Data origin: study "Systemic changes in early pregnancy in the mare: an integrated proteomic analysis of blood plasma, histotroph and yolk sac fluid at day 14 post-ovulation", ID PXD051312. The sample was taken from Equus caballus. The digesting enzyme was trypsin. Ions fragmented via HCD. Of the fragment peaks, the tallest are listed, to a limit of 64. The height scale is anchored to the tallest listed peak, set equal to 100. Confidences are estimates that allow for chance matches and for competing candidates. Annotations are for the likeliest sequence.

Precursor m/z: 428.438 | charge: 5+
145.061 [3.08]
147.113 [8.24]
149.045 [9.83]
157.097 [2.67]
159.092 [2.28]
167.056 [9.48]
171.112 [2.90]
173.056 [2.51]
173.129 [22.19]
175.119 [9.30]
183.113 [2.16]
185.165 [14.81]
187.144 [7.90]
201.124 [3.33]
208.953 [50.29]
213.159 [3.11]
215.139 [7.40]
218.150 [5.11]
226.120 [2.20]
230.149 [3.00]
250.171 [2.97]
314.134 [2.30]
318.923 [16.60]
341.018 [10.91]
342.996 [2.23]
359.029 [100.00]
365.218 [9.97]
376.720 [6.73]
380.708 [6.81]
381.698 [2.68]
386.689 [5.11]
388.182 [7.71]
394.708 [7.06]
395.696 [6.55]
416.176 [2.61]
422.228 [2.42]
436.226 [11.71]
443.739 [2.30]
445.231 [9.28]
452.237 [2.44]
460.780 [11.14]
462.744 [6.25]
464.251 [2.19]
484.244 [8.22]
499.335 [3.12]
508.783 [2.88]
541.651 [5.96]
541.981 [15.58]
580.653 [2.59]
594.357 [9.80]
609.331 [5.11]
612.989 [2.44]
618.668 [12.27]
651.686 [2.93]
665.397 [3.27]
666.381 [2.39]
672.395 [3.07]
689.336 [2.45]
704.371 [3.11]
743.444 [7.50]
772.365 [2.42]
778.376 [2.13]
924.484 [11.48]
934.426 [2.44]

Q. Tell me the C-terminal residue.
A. Lysine, written K.

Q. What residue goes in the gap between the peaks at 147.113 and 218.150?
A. The interval measures 71.037 and matches alanine (A), residue mass 71.037.

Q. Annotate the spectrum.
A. 147.113: y1 | 218.150: y2 | 365.218: y3 | 183.113: y3^2+ | 594.357: y5 | 665.397: y6 | 376.720: y7^2+ | 924.484: y9 | 462.744: y9^2+ | 213.159: b2 | 394.708: b7^2+ | 445.231: b8^2+ | 201.124: y2-NH3 | 436.226: b8-H2O^2+ | 185.165: a2

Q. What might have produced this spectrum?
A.
* VLEHTAHTLLVGDSATKFAK - 0.99

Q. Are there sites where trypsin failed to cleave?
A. Missed cleavages: 1; C-terminal to K17.

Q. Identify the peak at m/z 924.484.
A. At m/z 924.484: y9, corresponding to the last 9 residues (GDSATKFAK), charge 1+.